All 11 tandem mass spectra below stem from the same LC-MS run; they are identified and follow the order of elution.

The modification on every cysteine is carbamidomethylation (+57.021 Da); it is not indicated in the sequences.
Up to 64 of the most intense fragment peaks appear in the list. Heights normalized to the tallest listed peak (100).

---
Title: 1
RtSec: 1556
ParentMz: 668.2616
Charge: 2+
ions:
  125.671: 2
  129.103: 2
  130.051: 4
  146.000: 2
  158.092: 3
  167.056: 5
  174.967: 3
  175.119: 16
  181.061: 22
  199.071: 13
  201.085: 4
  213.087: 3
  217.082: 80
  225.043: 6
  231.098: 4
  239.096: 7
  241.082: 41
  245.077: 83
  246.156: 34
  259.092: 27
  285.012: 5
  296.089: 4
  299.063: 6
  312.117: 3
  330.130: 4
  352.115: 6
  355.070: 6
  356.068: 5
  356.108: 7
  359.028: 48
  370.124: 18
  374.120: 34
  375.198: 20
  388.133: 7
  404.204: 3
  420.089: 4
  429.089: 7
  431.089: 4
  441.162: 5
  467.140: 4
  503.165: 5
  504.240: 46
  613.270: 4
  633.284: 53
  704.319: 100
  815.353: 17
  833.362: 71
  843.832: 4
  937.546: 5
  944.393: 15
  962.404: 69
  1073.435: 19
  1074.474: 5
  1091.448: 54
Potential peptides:
1. DEEEEAEEEAR - 99%
Mods: none; Calculated monoisotopic mass: 1334.5110 Da; Error: -1.8 ppm; Bond coverage: 9 of 10
Peaks accounted for:
- y1-17, 158.09
- y1, 175.12
- int. EA, 201.09
- a2, 217.08
- int. EE-28, 231.10
- int. EE-18, 241.08
- b2, 245.08
- y2, 246.16
- int. EE, 259.09
- int. EEA-18, 312.12
- int. EEA, 330.13
- b3-18, 356.11
- int. EEE-18, 370.12
- b3, 374.12
- y3, 375.20
- int. EEE, 388.13
- b4, 503.17
- y4, 504.24
- y5, 633.28
- y6, 704.32
- y7-18, 815.35
- y7, 833.36
- y8-18, 944.39
- y8, 962.40
- y9-18, 1073.44
- y9, 1091.45

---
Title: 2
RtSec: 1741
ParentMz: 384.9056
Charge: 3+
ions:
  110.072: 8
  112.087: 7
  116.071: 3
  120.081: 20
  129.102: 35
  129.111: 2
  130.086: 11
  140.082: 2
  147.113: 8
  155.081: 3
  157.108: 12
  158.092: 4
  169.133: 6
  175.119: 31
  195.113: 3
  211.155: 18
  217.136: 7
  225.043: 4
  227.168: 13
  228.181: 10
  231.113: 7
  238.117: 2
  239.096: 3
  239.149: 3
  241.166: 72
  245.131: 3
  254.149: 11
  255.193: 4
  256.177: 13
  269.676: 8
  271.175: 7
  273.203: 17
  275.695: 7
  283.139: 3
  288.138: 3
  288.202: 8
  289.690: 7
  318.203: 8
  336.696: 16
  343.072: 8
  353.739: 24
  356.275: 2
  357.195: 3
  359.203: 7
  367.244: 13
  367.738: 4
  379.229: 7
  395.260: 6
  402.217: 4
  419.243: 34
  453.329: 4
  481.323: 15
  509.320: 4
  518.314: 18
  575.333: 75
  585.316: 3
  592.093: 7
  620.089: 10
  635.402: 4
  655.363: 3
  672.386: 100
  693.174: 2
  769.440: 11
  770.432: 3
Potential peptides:
1. RVKPPGVMIR - 99%
Mods: none; Calculated monoisotopic mass: 1151.6961 Da; Error: -1.0 ppm; Bond coverage: 8 of 9
Peaks accounted for:
- Imm-R-17, 112.09
- b2-17(2+), 120.08
- a1, 129.11
- int. PG, 155.08
- y1-18, 157.11
- y1-17, 158.09
- y1, 175.12
- int. PP, 195.11
- int. MI-28, 217.14
- a2, 228.18
- b2-17, 239.15
- b4(2+), 241.17
- int. MI, 245.13
- int. PGV, 254.15
- b2, 256.18
- y2-17, 271.18
- int. GVM, 288.14
- y2, 288.20
- b5(2+), 289.69
- b6(2+), 318.20
- y6(2+), 336.70
- a3, 356.28
- b3-17, 367.24
- b7(2+), 367.74
- parent-17(3+), 379.23
- y3-17, 402.22
- y3, 419.24
- a4, 453.33
- b4, 481.32
- y4, 518.31
- y5, 575.33
- b6, 635.40
- y6-17, 655.36
- y6, 672.39
- y7, 769.44

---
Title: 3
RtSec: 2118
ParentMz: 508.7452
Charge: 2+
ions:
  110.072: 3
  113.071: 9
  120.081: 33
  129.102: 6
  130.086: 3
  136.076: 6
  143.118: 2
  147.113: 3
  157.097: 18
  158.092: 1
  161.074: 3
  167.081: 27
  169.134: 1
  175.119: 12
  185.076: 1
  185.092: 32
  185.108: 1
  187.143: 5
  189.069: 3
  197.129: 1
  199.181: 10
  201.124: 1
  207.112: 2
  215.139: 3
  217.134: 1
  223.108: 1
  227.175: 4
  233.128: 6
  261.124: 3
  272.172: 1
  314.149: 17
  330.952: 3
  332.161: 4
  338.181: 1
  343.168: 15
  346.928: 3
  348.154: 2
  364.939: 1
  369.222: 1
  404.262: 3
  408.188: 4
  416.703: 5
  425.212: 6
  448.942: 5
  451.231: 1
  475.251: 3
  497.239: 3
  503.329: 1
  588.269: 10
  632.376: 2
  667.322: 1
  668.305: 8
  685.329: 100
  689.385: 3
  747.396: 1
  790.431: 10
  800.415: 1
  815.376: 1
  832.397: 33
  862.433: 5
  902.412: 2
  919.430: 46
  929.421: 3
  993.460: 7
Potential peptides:
1. PSFPYSYR - 99%
Mods: none; Calculated monoisotopic mass: 1015.4763 Da; Error: -0.5 ppm; Bond coverage: 6 of 7
Peaks accounted for:
- Imm-F, 120.08
- Imm-Y, 136.08
- a2, 157.10
- y1-17, 158.09
- b2-18, 167.08
- y1, 175.12
- b2, 185.09
- int. PY-28, 233.13
- int. PY, 261.12
- b3-18, 314.15
- b3, 332.16
- y2, 338.18
- y5(2+), 343.17
- int. PYS, 348.15
- y3-17, 408.19
- y6(2+), 416.70
- y3, 425.21
- y5-18, 667.32
- y5-17, 668.31
- y5, 685.33
- y6-17, 815.38
- y6, 832.40
- y7, 919.43

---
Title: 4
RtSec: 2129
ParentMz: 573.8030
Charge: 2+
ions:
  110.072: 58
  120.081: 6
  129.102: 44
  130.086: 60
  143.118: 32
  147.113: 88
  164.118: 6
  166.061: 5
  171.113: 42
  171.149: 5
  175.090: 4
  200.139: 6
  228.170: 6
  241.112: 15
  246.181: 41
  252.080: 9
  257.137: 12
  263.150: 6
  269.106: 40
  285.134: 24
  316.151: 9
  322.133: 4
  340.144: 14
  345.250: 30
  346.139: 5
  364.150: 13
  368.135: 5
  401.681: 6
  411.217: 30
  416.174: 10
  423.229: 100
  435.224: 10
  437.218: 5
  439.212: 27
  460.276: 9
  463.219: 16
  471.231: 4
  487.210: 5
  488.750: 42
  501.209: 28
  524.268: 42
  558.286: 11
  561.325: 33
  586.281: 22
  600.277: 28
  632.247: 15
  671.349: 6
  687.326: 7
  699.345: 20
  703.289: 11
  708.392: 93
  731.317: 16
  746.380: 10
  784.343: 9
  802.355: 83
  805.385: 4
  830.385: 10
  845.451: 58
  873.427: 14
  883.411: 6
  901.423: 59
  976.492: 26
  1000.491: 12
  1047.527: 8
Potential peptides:
1. VAMHFTDVVK - 99%
Mods: none; Calculated monoisotopic mass: 1145.5903 Da; Error: +1.0 ppm; Bond coverage: 9 of 9
Peaks accounted for:
- Imm-H, 110.07
- Imm-F, 120.08
- y1-18, 129.10
- y1-17, 130.09
- a2, 143.12
- y1, 147.11
- b2, 171.11
- y2-18, 228.17
- int. MH-28, 241.11
- y2, 246.18
- int. MH, 269.11
- int. HF, 285.13
- int. TDV, 316.15
- int. AMH, 340.14
- y3, 345.25
- int. FTD-18, 346.14
- int. FTD, 364.15
- b7(2+), 401.68
- a4, 411.22
- int. MHF, 416.17
- y7(2+), 423.23
- b4, 439.21
- y4, 460.28
- int. FTDV, 463.22
- int. AMHF, 487.21
- y8(2+), 488.75
- int. HFTD, 501.21
- y9(2+), 524.27
- a5, 558.29
- y5, 561.33
- b5, 586.28
- b6, 687.33
- y6, 708.39
- b7-18, 784.34
- b7, 802.36
- y7, 845.45
- a8, 873.43
- b8-18, 883.41
- b8, 901.42
- y8, 976.49
- b9, 1000.49
- y9, 1047.53

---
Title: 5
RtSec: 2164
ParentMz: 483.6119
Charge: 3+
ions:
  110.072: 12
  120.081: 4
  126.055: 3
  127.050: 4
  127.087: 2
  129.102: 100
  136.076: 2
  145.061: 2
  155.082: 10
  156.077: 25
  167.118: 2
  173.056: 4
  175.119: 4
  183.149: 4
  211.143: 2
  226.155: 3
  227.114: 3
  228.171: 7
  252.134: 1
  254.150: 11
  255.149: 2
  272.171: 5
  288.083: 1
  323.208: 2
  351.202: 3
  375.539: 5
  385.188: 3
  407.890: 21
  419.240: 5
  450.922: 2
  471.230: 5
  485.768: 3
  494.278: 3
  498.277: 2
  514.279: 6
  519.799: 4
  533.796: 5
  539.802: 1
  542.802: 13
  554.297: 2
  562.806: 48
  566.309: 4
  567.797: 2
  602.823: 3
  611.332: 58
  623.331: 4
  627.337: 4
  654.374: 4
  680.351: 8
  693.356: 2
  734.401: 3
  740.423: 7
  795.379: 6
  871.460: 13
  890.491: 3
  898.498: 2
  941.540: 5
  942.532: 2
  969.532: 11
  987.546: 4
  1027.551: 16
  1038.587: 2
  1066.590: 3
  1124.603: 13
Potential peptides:
1. VKPPGVMIRPFAH - 99%
Mods: none; Calculated monoisotopic mass: 1447.8122 Da; Error: +1.1 ppm; Bond coverage: 9 of 12
Peaks accounted for:
- Imm-H, 110.07
- Imm-F, 120.08
- int. PG-28, 127.09
- int. PG, 155.08
- y1, 156.08
- b2-17, 211.14
- int. KP, 226.16
- y2, 227.11
- b2, 228.17
- int. PPG, 252.13
- int. PGV, 254.15
- int. KPP, 323.21
- int. PPGV, 351.20
- y10(3+), 375.54
- int. PGVM, 385.19
- y11(3+), 407.89
- y8(2+), 485.77
- int. PGVMI, 498.28
- y9(2+), 514.28
- y10-17(2+), 554.30
- y10(2+), 562.81
- y11-17(2+), 602.82
- y11(2+), 611.33
- y5, 627.34
- int. PGVMIR, 654.37
- y6, 740.42
- y7, 871.46
- y9, 1027.55
- y10, 1124.60

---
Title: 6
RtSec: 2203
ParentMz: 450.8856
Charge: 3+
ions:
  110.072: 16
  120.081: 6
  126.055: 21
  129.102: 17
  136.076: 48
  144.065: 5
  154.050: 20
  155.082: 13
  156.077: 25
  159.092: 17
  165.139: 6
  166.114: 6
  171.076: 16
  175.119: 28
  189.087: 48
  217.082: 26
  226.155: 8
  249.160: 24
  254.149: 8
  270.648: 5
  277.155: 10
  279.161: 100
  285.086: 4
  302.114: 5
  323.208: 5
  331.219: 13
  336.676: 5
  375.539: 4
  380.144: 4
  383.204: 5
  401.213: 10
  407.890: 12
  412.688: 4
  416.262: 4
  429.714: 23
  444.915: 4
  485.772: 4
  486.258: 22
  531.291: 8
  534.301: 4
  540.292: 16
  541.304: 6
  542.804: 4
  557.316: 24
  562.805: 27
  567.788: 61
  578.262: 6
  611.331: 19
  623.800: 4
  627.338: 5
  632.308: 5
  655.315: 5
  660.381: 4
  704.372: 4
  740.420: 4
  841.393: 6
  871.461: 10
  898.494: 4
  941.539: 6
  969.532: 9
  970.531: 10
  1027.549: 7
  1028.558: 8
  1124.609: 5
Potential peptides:
1. SEYLWDPERR - 99%
Mods: none; Calculated monoisotopic mass: 1349.6364 Da; Error: -1.1 ppm; Bond coverage: 8 of 9
Peaks accounted for:
- Imm-Y, 136.08
- Imm-W, 159.09
- y2(2+), 166.11
- y1, 175.12
- a2, 189.09
- b2, 217.08
- int. YL-28, 249.16
- y4-17(2+), 270.65
- int. YL, 277.16
- y4(2+), 279.16
- int. WD, 302.11
- y2, 331.22
- y5(2+), 336.68
- b3, 380.14
- int. PER, 383.20
- y6(2+), 429.71
- y7(2+), 486.26
- y4-17, 540.29
- y4, 557.32
- y8(2+), 567.79
- int. YLWD, 578.26
- y9-17(2+), 623.80
- y9(2+), 632.31
- y5-17, 655.32
- y6-17, 841.39

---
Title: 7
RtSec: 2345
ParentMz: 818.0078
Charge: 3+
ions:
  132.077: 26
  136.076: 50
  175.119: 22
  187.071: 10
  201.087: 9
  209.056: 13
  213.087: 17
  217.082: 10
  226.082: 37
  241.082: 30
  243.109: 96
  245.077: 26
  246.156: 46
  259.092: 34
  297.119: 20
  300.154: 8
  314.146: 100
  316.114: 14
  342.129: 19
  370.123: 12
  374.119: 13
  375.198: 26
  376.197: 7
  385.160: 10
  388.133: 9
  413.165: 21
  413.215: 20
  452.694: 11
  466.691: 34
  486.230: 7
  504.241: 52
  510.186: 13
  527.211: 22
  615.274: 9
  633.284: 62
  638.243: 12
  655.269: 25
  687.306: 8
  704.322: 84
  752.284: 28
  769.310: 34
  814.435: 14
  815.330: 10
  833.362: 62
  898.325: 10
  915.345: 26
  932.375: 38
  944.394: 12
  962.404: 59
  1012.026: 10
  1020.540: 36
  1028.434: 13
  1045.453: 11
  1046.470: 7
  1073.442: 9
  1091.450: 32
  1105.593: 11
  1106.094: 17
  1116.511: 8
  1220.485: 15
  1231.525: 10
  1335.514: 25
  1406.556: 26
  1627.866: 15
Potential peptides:
1. PDEANQNYLADEEEEAEEEAR isolated at M+1 - 90%
Mods: none; Calculated monoisotopic mass: 2449.9994 Da; Bond coverage: 19 of 20
Peaks accounted for:
- Imm-Y, 136.08
- y1, 175.12
- int. AD, 187.07
- int. EA, 201.09
- b2, 213.09
- int. DE-28, 217.08
- int. EE-18, 241.08
- int. NQ, 243.11
- int. DE, 245.08
- y2, 246.16
- int. EE, 259.09
- int. LAD, 300.15
- int. ANQ, 314.15
- int. DEA, 316.11
- b3, 342.13
- int. EEE-18, 370.12
- int. DEE, 374.12
- y3, 375.20
- int. EEE, 388.13
- b4, 413.17
- y4-18, 486.23
- y4, 504.24
- b5-17, 510.19
- b5, 527.21
- y5-18, 615.27
- y5, 633.28
- b6-17, 638.24
- b6, 655.27
- y6, 704.32
- b7-17, 752.28
- b7, 769.31
- y7, 833.36
- b8-17, 915.35
- b8, 932.38
- y8-18, 944.39
- y8, 962.40
- b9-17, 1028.43
- b9, 1045.45
- y9-18, 1073.44
- y9, 1091.45
- y10, 1220.49
- b11, 1231.53
- y11, 1335.51
- y12, 1406.56

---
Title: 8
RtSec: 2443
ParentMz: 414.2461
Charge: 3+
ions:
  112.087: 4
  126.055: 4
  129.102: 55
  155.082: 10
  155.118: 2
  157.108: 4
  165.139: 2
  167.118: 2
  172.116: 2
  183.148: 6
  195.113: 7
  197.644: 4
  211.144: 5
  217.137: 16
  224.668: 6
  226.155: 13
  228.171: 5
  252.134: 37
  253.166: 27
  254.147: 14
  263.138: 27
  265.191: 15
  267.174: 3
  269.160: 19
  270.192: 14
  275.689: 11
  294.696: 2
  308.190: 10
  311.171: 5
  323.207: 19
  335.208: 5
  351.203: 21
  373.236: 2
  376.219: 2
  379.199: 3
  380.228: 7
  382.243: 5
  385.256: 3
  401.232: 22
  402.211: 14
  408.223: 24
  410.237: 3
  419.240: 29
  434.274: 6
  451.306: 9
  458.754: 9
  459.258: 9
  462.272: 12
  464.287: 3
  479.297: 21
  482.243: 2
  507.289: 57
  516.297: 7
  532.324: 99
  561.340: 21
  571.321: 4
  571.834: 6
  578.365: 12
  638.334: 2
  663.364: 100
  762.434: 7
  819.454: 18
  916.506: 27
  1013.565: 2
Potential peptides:
1. VKPPGVMIRPF - 98%
Mods: none; Calculated monoisotopic mass: 1239.7162 Da; Error: +0.2 ppm; Bond coverage: 8 of 10
Peaks accounted for:
- Imm-R-17, 112.09
- int. PG, 155.08
- int. PP-28, 167.12
- int. PP, 195.11
- b2-17, 211.14
- int. KP, 226.16
- b2, 228.17
- int. PPG, 252.13
- y2, 263.14
- int. IR, 270.19
- int. KPP, 323.21
- int. PPGV, 351.20
- int. KPPG, 380.23
- y3-18, 401.23
- y3-17, 402.21
- y3, 419.24
- y8(2+), 458.75
- y8(2+)+i, 459.26
- b5-17, 462.27
- b5, 479.30
- int. PPGVM, 482.24
- y9(2+), 507.29
- y4, 532.32
- b6-17, 561.34
- b6, 578.37
- y5, 663.36
- y6, 762.43
- y7, 819.45
- y8, 916.51
- y9, 1013.57

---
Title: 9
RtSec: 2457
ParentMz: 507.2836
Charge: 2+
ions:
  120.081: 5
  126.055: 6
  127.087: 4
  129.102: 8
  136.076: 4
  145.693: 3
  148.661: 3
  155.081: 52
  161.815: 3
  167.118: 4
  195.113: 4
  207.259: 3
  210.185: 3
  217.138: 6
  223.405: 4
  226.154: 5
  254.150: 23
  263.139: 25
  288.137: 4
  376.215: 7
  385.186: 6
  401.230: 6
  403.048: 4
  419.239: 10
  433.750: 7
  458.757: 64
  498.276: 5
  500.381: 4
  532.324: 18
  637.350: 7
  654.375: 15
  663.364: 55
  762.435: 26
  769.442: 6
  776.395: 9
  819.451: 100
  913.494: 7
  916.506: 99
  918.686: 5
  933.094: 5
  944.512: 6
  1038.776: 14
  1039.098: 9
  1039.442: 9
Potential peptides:
1. PPGVMIRPF - 99%
Mods: none; Calculated monoisotopic mass: 1012.5528 Da; Error: -0.2 ppm; Bond coverage: 7 of 8
Peaks accounted for:
- Imm-F, 120.08
- int. PG-28, 127.09
- int. PG, 155.08
- a2, 167.12
- b2, 195.11
- int. PGV, 254.15
- y2, 263.14
- int. GVM, 288.14
- b7(2+), 376.22
- y3-18, 401.23
- y3, 419.24
- y8(2+), 458.76
- parent-18(2+), 498.28
- y4, 532.32
- int. PGVMIR, 654.38
- y5, 663.36
- y6, 762.44
- y7, 819.45
- y8, 916.51

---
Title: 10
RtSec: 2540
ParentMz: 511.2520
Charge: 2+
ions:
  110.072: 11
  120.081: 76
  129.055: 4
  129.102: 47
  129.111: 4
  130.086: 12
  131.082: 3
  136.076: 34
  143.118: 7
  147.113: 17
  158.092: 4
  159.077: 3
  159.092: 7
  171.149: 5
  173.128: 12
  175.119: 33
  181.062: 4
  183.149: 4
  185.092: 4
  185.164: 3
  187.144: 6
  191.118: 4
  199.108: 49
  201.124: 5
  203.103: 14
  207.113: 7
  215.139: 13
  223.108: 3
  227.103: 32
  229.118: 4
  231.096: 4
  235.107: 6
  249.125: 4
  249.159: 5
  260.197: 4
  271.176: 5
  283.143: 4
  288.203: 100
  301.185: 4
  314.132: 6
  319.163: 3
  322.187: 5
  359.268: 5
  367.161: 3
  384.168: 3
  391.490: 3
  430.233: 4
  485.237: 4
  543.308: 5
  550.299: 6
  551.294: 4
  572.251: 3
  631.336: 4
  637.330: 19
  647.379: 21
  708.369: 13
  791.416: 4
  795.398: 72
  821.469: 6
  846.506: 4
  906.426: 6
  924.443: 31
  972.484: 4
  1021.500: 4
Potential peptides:
1. PESASFDLR - 99%
Mods: none; Calculated monoisotopic mass: 1020.4876 Da; Error: +1.8 ppm; Bond coverage: 7 of 8
Peaks accounted for:
- Imm-F, 120.08
- int. SA-28, 131.08
- y1-17, 158.09
- int. SA, 159.08
- y1, 175.12
- a2, 199.11
- int. DL-28, 201.12
- int. SF-28, 207.11
- b2, 227.10
- int. DL, 229.12
- int. SF, 235.11
- y2-17, 271.18
- y2, 288.20
- b3, 314.13
- b4-18, 367.16
- y4, 550.30
- y5, 637.33
- y6, 708.37
- y7, 795.40
- y8-18, 906.43
- y8, 924.44
- parent, 1021.50

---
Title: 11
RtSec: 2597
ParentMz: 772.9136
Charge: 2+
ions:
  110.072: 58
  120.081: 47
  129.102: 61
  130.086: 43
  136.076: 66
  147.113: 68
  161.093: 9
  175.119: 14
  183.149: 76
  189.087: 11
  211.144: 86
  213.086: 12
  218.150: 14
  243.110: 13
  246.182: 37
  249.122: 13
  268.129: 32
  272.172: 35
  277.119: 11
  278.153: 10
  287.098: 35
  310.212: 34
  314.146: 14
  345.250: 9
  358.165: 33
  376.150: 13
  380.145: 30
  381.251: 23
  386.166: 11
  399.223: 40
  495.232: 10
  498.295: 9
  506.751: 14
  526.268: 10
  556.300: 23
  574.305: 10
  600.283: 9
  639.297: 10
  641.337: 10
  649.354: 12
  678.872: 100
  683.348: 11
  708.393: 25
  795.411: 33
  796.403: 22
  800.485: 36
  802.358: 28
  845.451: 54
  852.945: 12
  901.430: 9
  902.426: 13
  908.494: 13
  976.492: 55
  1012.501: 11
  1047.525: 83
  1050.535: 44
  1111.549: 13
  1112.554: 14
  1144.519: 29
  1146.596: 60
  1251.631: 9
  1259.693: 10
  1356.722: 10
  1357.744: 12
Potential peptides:
1. TSPLVAMHFTDVVK - 99%
Mods: none; Calculated monoisotopic mass: 1543.8069 Da; Error: +3.8 ppm; Bond coverage: 10 of 13
Peaks accounted for:
- Imm-H, 110.07
- Imm-F, 120.08
- y1-18, 129.10
- y1-17, 130.09
- y1, 147.11
- a2, 161.09
- int. PL-28, 183.15
- b2, 189.09
- int. PL, 211.14
- y2, 246.18
- int. FT, 249.12
- b3-18, 268.13
- int. PLV, 310.21
- y3, 345.25
- int. PLVA, 381.25
- b4, 399.22
- b5, 498.30
- y12(2+), 678.87
- y6, 708.39
- y7, 845.45
- y8, 976.49
- y9, 1047.53
- y10, 1146.60
- y11, 1259.69
- y12, 1356.72

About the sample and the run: The biological material was derived from Homo sapiens. Fragmented using HCD.